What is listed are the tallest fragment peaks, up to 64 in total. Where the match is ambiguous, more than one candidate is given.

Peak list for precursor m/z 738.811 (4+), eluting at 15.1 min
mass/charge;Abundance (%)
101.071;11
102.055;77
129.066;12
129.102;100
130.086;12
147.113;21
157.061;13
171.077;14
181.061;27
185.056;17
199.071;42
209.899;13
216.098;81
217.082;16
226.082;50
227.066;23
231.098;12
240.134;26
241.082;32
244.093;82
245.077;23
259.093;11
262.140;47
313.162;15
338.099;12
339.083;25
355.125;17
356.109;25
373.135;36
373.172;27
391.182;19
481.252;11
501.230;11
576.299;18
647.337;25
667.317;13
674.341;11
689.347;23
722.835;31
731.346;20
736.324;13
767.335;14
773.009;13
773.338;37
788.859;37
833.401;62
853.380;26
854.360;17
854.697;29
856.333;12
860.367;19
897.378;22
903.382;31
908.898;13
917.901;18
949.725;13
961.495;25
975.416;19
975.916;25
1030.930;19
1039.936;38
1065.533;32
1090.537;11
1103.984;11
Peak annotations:
147.11,y1 +K
262.14,y2 +D
391.18,y3 +E
576.30,y5 +GK
647.34,y6 +A
833.40,y8 +GE
961.50,y9 +K
481.25,y9++
1090.54,y10 +E
667.32,y12++ +NE
731.35,y13++ +Q
788.86,y14++ +D
853.38,y15++ +E
917.90,y16++ +E
975.42,y17++ +D
1039.94,y18++ +E
1103.98,y19++ +K
736.32,y19+++
860.37,y22+++ +EDQ
903.38,y23+++ +E
244.09,b2 +NE
373.14,b3 +E
854.36,b22+++
129.10,y1-H2O
130.09,y1-NH3
373.17,y3-H2O
722.84,y13-NH3++
908.90,y16-H2O++
1030.93,y18-H2O++
226.08,b2-H2O
227.07,b2-NH3
355.13,b3-H2O
356.11,b3-NH3
856.33,b7-NH3
216.10,a2
129.07,int. AG
217.08,int. ED-CO
231.10,int. EE-CO
241.08,int. EE-H2O
245.08,int. ED
259.09,int. EE
501.23,int. EDQK
101.07,Imm-Q
102.06,Imm-E
854.70,b22+++ iso1
975.92,y17++ iso1
Matches: {"NEEEDQKEDEEDQNEEKGEAGKEDK isolated at M+1": "90%"}
Modified residues: none
Formula: C115H179N33O58
Theoretical neutral mass: 2950.2072 Da
Bond coverage: 18 of 24
Taxon: Homo sapiens
Neutral mass: 2951.215 Da (M+1 peak)
Residues the ladder does not order: N1-E2, E4-Q6, N14-E15, G18-E19, G21-K22

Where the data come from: Origin (species): Homo sapiens. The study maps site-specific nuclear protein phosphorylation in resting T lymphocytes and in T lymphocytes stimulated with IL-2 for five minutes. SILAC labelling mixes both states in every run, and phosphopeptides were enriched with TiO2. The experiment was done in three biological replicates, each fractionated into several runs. The sample: material: T lymphocyte nuclei; extract: TiO2 phosphopeptide enrichment; silac mix: resting vs IL-2 stimulated 5 min. Protein cleavage by trypsin. Spectra were acquired by HCD fragmentation.